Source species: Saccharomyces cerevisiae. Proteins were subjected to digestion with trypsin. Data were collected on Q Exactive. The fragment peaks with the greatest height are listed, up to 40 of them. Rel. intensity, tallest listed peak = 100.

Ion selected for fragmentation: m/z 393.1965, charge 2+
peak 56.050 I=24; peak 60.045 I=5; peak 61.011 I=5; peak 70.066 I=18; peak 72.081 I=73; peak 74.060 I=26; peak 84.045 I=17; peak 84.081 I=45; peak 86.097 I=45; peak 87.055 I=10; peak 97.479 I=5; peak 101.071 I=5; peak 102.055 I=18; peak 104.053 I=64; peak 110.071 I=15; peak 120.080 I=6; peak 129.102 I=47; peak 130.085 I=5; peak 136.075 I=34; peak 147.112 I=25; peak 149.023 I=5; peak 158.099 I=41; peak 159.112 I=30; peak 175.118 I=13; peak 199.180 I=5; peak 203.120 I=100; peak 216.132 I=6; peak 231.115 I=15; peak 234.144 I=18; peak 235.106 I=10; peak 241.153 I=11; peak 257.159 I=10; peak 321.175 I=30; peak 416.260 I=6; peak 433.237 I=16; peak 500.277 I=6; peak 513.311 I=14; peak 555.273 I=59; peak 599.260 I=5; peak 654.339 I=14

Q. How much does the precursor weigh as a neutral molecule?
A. By the relation M = (m/z − 1.00728) × 2, M is 784.378 Da.

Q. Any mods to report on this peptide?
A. Modifications to report: none.

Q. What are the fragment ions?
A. 147.112 y1 | 234.144 y2 | 321.175 y3 | 555.273 y5 | 654.339 y6 | 231.115 b2 | 129.102 y1-H2O | 130.085 y1-NH3 | 216.132 y2-H2O | 203.120 a2 | 235.106 int. YA | 60.045 Imm-S | 72.081 Imm-V | 84.081 Imm-K-NH3 | 104.053 Imm-M | 136.075 Imm-Y

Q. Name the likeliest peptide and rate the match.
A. MVYASSK - secure, 99%

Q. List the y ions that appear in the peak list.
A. y1, y2, y3, y5 and y6.